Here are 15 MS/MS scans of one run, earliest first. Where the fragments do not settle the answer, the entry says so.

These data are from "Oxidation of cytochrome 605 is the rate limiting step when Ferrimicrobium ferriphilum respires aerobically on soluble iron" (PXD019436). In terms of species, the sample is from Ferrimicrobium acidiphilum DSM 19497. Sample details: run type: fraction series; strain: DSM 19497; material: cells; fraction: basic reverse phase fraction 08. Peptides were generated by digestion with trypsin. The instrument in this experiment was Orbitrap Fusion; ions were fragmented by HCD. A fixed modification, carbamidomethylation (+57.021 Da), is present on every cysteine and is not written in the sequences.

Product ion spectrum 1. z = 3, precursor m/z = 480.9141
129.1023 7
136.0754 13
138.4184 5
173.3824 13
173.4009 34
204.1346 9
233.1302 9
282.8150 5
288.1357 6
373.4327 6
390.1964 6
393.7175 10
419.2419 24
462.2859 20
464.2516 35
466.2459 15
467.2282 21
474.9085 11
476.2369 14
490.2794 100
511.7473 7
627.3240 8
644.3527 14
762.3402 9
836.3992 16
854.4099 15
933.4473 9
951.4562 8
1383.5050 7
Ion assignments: {"y2": 204.1346, "y4": 464.2516, "y5": 627.3240, "y8": 854.4099, "y9": 951.4562, "y9^2": 476.2369, "y10^2": 511.7473, "b3": 419.2419, "b4": 490.2794, "b6": 644.3527, "y1-H2O": 129.1023, "y7-H2O^2": 390.1964, "y8-H2O": 836.3992, "y9-H2O": 933.4473, "y9-H2O^2": 467.2282, "a4": 462.2859, "p-H2O^3": 474.9085, "Imm-Y": 136.0754}
Interpretation: RVYAPGS[Dehydrated]TYPYGK (55%); else RVYAPGST[Dehydrated]YPYGK (35%)

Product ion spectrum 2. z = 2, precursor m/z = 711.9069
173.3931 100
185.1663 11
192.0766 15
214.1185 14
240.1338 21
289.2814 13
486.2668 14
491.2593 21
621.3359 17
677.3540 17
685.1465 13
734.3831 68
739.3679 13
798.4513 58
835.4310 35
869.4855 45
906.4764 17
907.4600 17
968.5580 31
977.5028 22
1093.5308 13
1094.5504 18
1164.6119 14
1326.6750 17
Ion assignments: {"y5": 486.2668, "y8": 798.4513, "y9": 869.4855, "y10": 968.5580, "b3": 214.1185}
Interpretation: GGVIQVAPSKGPGQK (90%)
Modifications: none
Precursor mass error: +0.1 ppm
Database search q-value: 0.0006

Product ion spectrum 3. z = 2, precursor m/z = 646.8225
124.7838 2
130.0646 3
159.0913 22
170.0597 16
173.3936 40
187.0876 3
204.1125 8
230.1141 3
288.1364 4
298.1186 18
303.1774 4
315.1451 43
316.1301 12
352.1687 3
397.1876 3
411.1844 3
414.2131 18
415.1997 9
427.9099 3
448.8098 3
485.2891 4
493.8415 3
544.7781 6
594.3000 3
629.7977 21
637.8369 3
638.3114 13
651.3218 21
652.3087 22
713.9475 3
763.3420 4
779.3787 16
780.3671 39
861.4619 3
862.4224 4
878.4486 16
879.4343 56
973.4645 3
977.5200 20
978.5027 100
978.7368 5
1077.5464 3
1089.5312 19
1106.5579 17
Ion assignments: {"y2": 303.1774, "y4": 594.3000, "y5": 651.3218, "y6": 780.3671, "y7": 879.4343, "y8": 978.5027, "y9": 1106.5579, "b2": 315.1451, "b3": 414.2131, "y6-NH3": 763.3420, "y9-NH3": 1089.5312, "b2-NH3": 298.1186, "b3-NH3": 397.1876, "p-NH3^2": 638.3114, "Imm-W": 159.0913}
Interpretation: WQVVQ[Deamidated]GYQQR (90%); else WQVVQGYQ[Deamidated]QR (10%)
Modifications: deamidation on Q5
Precursor mass error: -0.4 ppm
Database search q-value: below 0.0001

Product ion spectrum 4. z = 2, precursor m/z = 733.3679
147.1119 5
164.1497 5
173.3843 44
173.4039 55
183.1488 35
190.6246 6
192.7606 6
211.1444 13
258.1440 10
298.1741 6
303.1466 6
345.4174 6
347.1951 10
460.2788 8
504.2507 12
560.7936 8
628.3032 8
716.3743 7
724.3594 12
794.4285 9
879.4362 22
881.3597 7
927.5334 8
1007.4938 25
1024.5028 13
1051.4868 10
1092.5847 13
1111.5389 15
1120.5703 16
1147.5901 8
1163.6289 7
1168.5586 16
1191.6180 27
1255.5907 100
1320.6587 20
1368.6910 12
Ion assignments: {"y9": 1024.5028, "y10": 1111.5389, "y11": 1168.5586, "y12": 1255.5907, "y12^2": 628.3032, "y13": 1368.6910, "b2": 211.1444, "b3": 298.1741, "y9-NH3": 1007.4938, "y9-NH3^2": 504.2507, "a2": 183.1488, "p-H2O^2": 724.3594, "int(ISG)": 258.1440}
Interpretation: PISGSGSNYESVLR (90%)
Modifications: none
Precursor mass error: +0.3 ppm
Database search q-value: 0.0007

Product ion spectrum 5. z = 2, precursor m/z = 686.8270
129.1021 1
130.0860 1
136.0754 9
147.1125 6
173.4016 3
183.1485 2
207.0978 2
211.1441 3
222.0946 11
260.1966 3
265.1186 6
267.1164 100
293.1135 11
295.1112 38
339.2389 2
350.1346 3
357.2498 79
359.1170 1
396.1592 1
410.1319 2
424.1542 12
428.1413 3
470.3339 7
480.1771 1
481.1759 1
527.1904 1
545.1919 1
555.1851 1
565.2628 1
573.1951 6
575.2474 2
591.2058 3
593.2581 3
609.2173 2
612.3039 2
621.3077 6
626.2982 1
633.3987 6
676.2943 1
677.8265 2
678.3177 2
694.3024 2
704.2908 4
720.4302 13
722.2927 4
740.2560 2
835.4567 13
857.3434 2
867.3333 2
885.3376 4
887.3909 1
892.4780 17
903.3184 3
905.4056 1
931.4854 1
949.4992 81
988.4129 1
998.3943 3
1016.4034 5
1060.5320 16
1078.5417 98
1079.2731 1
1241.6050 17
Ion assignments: {"y1": 147.1125, "y2": 260.1966, "y3": 357.2498, "y4": 470.3339, "y5": 633.3987, "y6": 720.4302, "y7": 835.4567, "y8": 892.4780, "y9": 949.4992, "y10": 1078.5417, "y11": 1241.6050, "y11^2": 621.3077, "b2": 295.1112, "b3": 424.1542, "b4": 481.1759, "b7": 740.2560, "b8": 903.3184, "b9": 1016.4034, "y1-H2O": 129.1021, "y1-NH3": 130.0860, "y3-H2O": 339.2389, "y9-H2O": 931.4854, "y10-H2O": 1060.5320, "y11-H2O^2": 612.3039, "b9-H2O": 998.3943, "a2": 267.1164, "a3": 396.1592, "a9": 988.4129, "p-H2O^2": 677.8265, "p-NH3^2": 678.3177, "int(IP-CO)": 183.1485, "int(IP)": 211.1441, "int(YE-CO)": 265.1186, "int(YE)": 293.1135, "int(YEG)": 350.1346, "int(EGGN[Deamidated])": 359.1170, "Imm-Y": 136.0754}
Interpretation: MYEGGN[Deamidated]SYIPLK (99%)
Modifications: deamidation on N6
Precursor mass error: +1.0 ppm
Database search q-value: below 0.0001

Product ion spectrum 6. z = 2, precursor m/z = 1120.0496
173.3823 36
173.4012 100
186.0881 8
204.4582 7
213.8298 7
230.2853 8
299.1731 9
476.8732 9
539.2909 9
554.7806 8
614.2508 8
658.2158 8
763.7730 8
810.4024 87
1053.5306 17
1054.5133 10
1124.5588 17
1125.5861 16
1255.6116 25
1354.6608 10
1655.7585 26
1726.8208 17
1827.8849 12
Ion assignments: {"y7": 810.4024, "y10": 1053.5306, "y11": 1124.5588, "y12": 1255.6116, "y13": 1354.6608, "y16": 1655.7585, "y17": 1726.8208, "b2": 186.0881, "b3": 299.1731}
Interpretation: GQILTAN[Deamidated]GQ[Deamidated]VMAGSVPSTSQYK (90%)
Modifications: deamidation on N7 and deamidation on Q9
Precursor mass error: +0.4 ppm
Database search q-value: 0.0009

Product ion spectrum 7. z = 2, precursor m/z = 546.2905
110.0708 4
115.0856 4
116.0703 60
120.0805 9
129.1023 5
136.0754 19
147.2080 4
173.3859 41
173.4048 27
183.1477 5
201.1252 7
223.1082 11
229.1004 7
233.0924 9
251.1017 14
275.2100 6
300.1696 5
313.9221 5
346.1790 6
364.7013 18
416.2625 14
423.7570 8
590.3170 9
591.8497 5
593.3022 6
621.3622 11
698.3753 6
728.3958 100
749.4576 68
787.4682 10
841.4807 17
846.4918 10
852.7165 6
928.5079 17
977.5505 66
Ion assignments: {"y6": 728.3958, "y6^2": 364.7013, "y7": 841.4807, "y8": 928.5079, "b2": 251.1017, "b2-H2O": 233.0924, "b3-H2O": 346.1790, "a2": 223.1082, "Imm-Y": 136.0754}
Interpretation: YSLPIRVDE (75%)

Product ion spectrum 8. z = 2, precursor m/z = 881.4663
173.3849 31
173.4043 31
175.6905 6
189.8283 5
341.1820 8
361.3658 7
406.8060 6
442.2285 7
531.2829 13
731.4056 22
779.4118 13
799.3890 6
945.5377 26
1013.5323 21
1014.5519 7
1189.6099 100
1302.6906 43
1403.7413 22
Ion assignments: {"y6": 731.4056, "y8": 945.5377, "y10": 1189.6099, "y11": 1302.6906, "y12": 1403.7413, "y14-H2O^2": 779.4118, "b4-H2O": 341.1820, "b5-H2O": 442.2285, "b8-H2O": 799.3890}
Interpretation: VSTATLN[Deamidated]ETISIIQ[Deamidated]NR (60%); else VSTATLN[Deamidated]ETISIIQN[Deamidated]R (30%)

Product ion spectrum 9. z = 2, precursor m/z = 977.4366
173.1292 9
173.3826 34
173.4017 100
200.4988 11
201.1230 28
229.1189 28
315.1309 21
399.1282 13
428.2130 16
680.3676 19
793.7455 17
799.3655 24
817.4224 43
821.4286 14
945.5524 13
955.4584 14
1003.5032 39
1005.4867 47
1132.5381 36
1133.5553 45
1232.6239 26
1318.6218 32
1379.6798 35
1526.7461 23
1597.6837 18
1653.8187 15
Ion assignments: {"y6": 680.3676, "y7": 817.4224, "y8": 1003.5032, "y9": 1132.5381, "y10": 1318.6218, "b2": 229.1189, "a2": 201.1230}
Interpretation: VEEDYWEWHAFDTVK (90%)
Modifications: none
Precursor mass error: +0.3 ppm
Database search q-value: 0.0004

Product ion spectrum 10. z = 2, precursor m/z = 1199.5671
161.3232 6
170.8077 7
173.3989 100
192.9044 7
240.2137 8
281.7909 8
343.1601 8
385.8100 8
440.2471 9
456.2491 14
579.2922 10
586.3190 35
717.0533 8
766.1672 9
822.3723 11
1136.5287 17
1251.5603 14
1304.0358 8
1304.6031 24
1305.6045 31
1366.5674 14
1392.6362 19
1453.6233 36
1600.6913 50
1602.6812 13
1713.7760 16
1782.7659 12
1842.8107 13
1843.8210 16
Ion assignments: {"y5": 579.2922, "y7": 822.3723, "y11": 1136.5287, "y12": 1251.5603, "y14": 1453.6233, "y15": 1600.6913, "y16": 1713.7760, "y17": 1842.8107, "b5": 456.2491, "int(VDAG)": 343.1601, "y17 iso1": 1843.8210}
Interpretation: LVDAGVEIFSDDGSGIQDSSVMR selected as M+1 (90%)
Modifications: none
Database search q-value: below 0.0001

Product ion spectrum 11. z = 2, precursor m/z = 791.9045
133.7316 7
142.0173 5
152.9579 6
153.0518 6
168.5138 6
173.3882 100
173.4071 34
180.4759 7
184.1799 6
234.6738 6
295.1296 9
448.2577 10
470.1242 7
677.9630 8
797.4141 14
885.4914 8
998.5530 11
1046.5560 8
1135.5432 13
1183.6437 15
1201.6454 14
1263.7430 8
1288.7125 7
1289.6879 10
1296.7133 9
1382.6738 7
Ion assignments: {"y2": 295.1296, "y10": 1135.5432, "b4": 448.2577, "b11": 1201.6454, "b11-H2O": 1183.6437}
Interpretation: GKYVPIAETIESFE (60%)

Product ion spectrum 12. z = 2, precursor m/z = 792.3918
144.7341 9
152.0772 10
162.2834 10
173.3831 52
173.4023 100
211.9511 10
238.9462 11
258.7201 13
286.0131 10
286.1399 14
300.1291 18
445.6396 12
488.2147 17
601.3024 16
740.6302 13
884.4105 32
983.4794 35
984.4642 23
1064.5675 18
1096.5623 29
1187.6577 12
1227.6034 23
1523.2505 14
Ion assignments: {"y3": 300.1291, "y8": 884.4105, "y9": 983.4794, "y10": 1096.5623, "y11": 1227.6034, "b3": 286.1399, "b5": 488.2147, "b6": 601.3024}
Interpretation: GDLAMLVDENLIHGS (90%)
Modifications: none
Precursor mass error: +1.9 ppm
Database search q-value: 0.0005

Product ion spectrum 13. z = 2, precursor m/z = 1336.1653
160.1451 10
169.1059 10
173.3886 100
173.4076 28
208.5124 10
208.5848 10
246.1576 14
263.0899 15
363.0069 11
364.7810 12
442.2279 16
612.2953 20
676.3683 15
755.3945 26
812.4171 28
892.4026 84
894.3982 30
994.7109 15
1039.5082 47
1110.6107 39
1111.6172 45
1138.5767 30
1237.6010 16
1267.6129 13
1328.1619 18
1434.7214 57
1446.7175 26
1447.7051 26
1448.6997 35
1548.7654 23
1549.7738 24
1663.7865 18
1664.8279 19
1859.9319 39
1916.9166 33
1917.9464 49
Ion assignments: {"y2": 246.1576, "y6": 676.3683, "y9": 1039.5082, "y10": 1138.5767, "y13": 1434.7214, "y14": 1548.7654, "y15": 1663.7865, "y17": 1859.9319, "y18": 1916.9166, "b7": 755.3945, "b8": 812.4171, "b12": 1237.6010, "y14 iso1": 1549.7738}
Interpretation: GLVQQ[Deamidated]DLGPVDNPAQVFSETSLEAR (45%); else GLVQ[Deamidated]QDLGPVDNPAQVFSETSLEAR (40%)

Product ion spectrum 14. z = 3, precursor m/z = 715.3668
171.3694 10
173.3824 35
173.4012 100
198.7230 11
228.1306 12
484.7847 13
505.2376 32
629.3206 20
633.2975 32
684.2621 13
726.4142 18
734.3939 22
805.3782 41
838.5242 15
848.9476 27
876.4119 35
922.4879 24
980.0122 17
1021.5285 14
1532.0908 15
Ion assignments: {"y5": 505.2376, "y6": 633.2975, "y8": 805.3782, "y9": 876.4119, "y19^2": 980.0122}
Interpretation: QGLDVIVIEATEATAQAGSN[Deamidated]R (80%)

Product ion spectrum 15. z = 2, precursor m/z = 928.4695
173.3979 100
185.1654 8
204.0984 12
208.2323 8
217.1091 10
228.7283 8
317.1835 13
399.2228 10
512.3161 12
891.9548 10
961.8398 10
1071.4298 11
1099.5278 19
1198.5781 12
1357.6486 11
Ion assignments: {"y2": 204.0984, "y3": 317.1835, "b4": 399.2228, "b5": 512.3161, "b10": 1099.5278, "b11": 1198.5781, "a2": 185.1654}
Interpretation: LVDALEDLDDVQNVIAN (90%)
Modifications: none
Precursor mass error: +1.8 ppm
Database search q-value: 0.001